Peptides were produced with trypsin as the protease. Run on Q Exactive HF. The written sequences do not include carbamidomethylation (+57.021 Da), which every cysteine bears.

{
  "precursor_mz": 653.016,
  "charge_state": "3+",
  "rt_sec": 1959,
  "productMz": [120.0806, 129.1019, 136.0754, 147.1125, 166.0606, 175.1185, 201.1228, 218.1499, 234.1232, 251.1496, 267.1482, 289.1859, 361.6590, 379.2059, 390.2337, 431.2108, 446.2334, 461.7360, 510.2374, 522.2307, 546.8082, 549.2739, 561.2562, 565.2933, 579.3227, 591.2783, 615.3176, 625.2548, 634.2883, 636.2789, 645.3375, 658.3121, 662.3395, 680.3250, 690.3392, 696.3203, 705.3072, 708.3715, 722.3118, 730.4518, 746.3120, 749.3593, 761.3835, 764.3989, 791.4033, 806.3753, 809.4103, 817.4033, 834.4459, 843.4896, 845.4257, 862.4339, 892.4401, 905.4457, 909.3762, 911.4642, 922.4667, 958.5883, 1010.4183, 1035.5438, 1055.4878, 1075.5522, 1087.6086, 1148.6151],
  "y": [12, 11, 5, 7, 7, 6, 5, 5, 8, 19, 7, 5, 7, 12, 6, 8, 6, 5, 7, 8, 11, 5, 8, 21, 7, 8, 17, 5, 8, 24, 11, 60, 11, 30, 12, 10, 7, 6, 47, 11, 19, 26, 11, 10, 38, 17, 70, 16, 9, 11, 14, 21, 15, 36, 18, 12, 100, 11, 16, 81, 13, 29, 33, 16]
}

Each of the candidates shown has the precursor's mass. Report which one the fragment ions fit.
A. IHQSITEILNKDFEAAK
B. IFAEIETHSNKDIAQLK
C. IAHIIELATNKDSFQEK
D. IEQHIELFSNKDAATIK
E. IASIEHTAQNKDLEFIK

A fits best. How many b and y ions does each candidate match? 13 for A, 2 for B, 2 for C, 2 for D and 2 for E.

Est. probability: 99%
Peak identities:
y1 +K	147.1125
y2 +A	218.1499
y3 +A	289.1859
y5 +FE	565.2933
y6 +D	680.3250
y8 +NK	922.4667
y8(2+)	461.7360
y9 +L	1035.5438
y10 +I	1148.6151
y16(3+)	615.3176
b2 +IH	251.1496
b3 +Q	379.2059
b5 +SI	579.3227
b7 +TE	809.4103
y1-18	129.1019
y2-17	201.1228
y8-17	905.4457
y15-17(2+)	845.4257
b7-18	791.4033
internal SITE	431.2108
imm F	120.0806